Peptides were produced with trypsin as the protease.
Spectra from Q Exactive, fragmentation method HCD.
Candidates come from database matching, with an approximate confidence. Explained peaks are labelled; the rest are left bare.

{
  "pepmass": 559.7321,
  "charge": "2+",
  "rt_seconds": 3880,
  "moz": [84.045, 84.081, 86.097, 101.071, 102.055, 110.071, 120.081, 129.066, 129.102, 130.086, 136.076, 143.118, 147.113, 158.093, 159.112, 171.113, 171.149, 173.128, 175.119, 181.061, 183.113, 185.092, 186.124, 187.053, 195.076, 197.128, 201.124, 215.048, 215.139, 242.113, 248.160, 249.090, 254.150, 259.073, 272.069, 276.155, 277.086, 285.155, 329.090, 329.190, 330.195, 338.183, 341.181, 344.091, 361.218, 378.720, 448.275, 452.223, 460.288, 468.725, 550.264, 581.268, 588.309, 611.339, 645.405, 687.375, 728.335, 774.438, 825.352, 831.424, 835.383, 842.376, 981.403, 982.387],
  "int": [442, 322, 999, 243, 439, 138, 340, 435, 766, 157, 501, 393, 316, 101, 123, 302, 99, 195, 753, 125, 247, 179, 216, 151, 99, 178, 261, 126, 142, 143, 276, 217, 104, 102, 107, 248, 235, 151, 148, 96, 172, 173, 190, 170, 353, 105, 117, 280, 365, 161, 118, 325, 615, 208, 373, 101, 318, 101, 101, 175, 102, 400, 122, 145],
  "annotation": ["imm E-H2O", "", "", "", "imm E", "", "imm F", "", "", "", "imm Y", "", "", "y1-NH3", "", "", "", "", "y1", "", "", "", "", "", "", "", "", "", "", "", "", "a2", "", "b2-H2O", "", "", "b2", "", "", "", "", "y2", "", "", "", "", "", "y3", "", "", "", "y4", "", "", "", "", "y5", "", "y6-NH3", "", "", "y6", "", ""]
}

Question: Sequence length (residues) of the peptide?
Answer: A total of 8 residues.

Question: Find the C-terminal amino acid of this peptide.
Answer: It is arginine (R).

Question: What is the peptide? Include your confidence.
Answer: M[+15.9949]ENFENYR
Estimated probability: 0.99

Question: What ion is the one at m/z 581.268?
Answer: Ion y4 is the peak at m/z 581.268: the last 4 residues (ENYR), charge 1+.

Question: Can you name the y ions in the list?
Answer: y1, y2, y3, y4, y5 and y6.